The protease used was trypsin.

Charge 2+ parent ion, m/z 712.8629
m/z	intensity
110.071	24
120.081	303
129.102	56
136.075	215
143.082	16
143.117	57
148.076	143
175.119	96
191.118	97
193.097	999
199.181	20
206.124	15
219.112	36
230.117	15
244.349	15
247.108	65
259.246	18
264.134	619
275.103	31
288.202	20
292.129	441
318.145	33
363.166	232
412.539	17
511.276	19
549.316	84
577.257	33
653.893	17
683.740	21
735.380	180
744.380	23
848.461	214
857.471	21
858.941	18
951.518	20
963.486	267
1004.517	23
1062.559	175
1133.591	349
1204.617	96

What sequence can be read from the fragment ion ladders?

The precursor, m/z 712.8629 with charge state 2+, has neutral mass 1423.711 Da.

The y-ion series, read from the C-terminus, with a start of 19.018 (water plus a proton):
y1 175.119: +156.101 = R
y2 288.202: +113.083 = L/I
y4 549.316: +261.114 = perhaps F + N (order unknown)
y 735.380: +186.064 = perhaps W, or A + D, or E + G (order unknown)
y 848.461: +113.081 = L/I
y 963.486: +115.025 = D
y 1062.559: +99.073 = V
y 1133.591: +71.032 = A
y 1204.617: +71.026 = A
Gap from the last y ion to MH+: 220.10 = Y with the terminal +57.02

For the b series, read from the N-terminus and start from a proton (1.007):
b2 292.129: +291.122 = perhaps Q + Y (order unknown)
b3 363.166: +71.037 = A
b5 577.257: +214.091 = perhaps D + V (order unknown)

Putting the steps together: (cam)-YAAVDL<gap 186.064><gap 261.114>LR. This is not a full sequence. I and L are not distinguished.

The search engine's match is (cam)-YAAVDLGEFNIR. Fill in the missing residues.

186.064 = GE (calculated 186.064)
261.114 = FN (calculated 261.111)
The whole peptide comes to 1423.710 Da, against 1423.711 measured.

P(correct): 85%
Explained peaks: {"imm. F": 120.081, "imm. Y": 136.075, "internal AA": 143.082, "y1": 175.119, "a1": 193.097, "a2": 264.134, "y2": 288.202, "b2": 292.129, "b3": 363.166, "y4": 549.316, "b5": 577.257, "y6": 735.380, "y7": 848.461, "y8": 963.486, "y9": 1062.559, "y10": 1133.591, "y11": 1204.617}